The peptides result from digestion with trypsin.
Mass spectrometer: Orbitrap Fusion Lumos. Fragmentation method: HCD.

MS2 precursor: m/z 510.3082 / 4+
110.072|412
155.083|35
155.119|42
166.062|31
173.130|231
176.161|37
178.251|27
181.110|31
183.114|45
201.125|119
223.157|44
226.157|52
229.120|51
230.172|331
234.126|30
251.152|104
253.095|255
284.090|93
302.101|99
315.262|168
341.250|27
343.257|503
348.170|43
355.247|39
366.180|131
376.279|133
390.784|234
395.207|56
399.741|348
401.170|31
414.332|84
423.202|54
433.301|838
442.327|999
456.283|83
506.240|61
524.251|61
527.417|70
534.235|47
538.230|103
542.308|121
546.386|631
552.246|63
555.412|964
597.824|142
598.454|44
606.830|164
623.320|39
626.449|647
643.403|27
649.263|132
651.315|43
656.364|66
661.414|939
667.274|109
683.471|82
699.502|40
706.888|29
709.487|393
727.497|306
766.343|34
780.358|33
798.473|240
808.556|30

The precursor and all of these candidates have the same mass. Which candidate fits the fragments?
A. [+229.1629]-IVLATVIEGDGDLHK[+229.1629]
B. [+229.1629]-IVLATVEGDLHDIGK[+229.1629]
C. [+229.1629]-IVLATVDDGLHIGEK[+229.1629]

B

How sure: very high, 99%
Peak assignments: 110.072 -> imm(H); 173.130 -> internal TV-CO; 183.114 -> internal TV-H2O; 201.125 -> internal TV; 223.157 -> internal LH-CO; 229.120 -> internal VE; 230.172 -> tag ion; 251.152 -> internal LH; 253.095 -> internal HD; 284.090 -> internal EGD-H2O; 302.101 -> internal EGD; 315.262 -> a1; 343.257 -> b1; 366.180 -> internal DLH; 376.279 -> y1; 399.741 -> y5++; 401.170 -> internal VEGD; 414.332 -> a2; 423.202 -> internal GDLH; 433.301 -> y2; 442.327 -> b2; 456.283 -> y6++; 527.417 -> a3; 542.308 -> y8++; 546.386 -> y3; 555.412 -> b3; 597.824 -> y9-H2O++; 598.454 -> a4; 606.830 -> y9++; 626.449 -> b4; 643.403 -> y4-H2O; 656.364 -> y10++; 661.414 -> y4; 699.502 -> a5; 706.888 -> y11++; 709.487 -> b5-H2O; 727.497 -> b5; 798.473 -> y5; 808.556 -> b6-H2O